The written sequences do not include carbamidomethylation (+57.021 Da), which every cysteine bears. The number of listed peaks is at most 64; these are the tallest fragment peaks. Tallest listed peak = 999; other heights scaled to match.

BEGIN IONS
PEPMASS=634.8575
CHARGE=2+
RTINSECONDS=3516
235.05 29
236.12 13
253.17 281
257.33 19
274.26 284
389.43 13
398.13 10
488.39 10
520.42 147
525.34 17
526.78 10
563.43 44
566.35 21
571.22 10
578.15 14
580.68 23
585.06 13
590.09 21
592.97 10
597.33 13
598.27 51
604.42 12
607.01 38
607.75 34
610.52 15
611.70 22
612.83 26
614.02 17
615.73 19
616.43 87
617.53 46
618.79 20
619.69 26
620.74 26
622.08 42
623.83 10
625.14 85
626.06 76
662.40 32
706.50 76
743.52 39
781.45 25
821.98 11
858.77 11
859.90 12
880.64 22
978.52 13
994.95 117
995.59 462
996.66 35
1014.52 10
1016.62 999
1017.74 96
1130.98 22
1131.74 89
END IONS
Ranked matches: no reliable match

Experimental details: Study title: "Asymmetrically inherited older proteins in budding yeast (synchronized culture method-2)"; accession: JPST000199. The sample originates from Saccharomyces cerevisiae. Digestion protease: trypsin. Mass spectrometer used: LTQ Orbitrap. Expect fragment mass errors of up to 0.5 m/z.